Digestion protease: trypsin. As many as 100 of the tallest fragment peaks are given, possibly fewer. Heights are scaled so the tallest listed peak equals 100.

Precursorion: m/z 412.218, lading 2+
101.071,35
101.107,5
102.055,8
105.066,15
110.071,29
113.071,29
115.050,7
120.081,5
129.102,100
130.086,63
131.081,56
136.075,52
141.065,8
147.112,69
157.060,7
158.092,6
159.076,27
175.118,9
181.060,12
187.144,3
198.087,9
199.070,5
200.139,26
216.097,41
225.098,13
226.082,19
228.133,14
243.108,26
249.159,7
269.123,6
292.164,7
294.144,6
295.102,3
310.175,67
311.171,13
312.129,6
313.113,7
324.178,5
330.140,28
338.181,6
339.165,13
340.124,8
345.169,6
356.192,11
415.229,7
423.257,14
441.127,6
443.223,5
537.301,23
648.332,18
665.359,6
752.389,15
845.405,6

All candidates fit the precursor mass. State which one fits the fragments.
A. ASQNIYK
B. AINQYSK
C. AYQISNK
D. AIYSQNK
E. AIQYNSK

Answer: A

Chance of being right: 99%
Ions assigned:
mz,ion
101.071,imm. Q
101.107,imm. K
129.102,y1-H2O
130.086,y1-NH3
131.081,a2
136.075,imm. Y
141.065,b2-H2O
147.112,y1
159.076,b2
198.087,internal SQ-H2O
200.139,internal NI-CO
216.097,internal SQ
228.133,internal NI
243.108,internal QN
269.123,b3-H2O
292.164,y2-H2O
310.175,y2
312.129,internal SQN-H2O
330.140,internal SQN
356.192,internal QNI
423.257,y3
443.223,internal SQNI
537.301,y4
648.332,y5-NH3
665.359,y5
752.389,y6